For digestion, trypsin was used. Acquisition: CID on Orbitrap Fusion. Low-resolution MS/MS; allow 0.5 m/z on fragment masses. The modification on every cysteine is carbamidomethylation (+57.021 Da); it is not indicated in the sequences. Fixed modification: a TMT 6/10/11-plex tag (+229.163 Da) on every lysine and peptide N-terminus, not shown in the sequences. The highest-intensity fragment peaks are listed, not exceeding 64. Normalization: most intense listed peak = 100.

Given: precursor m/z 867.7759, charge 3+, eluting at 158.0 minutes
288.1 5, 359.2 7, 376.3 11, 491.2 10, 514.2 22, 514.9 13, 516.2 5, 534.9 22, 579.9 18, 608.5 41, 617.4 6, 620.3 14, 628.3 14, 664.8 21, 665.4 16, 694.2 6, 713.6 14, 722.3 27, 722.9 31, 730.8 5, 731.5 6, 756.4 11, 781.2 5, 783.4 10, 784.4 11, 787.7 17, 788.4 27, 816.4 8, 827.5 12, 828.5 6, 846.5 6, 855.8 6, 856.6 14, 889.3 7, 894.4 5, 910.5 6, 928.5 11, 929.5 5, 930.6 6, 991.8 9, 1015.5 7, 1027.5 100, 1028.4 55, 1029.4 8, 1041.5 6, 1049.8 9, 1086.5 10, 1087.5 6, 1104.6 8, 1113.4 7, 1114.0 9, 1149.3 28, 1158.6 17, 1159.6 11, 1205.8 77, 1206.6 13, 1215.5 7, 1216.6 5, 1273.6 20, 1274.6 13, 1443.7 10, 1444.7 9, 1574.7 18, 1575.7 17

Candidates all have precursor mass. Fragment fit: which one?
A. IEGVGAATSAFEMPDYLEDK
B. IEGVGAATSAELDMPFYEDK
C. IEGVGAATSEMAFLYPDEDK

Candidate B. Matching the b and y ions to the spectrum gives 9 for A, 20 for B and 8 for C.

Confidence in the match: near certain, 99%
Fragment annotation:
y1 376.3
y2 491.2
y3 620.3
y4 783.4
y5 930.6
y6 1027.5
y6^2+ 514.2
y7 1158.6
y7^2+ 579.9
y8 1273.6
b4 628.3
b6 756.4
b7 827.5
b8 928.5
b9 1015.5
b10 1086.5
b11 1215.5
b11^2+ 608.5
b12^2+ 664.8
b13 1443.7
b13^2+ 722.3
b14 1574.7
b14^2+ 788.4
b17^2+ 991.8
b19^2+ 1114.0
y1-17 359.2
b10-18^2+ 534.9
b13-18^2+ 713.6
b19-18^2+ 1104.6
b7 M+1 828.5
b8 M+1 929.5
y6 M+1 1028.4
b10 M+1 1087.5
y7 M+1 1159.6
b11 M+1 1216.6
y8 M+1 1274.6
b13 M+1 1444.7
b14 M+1 1575.7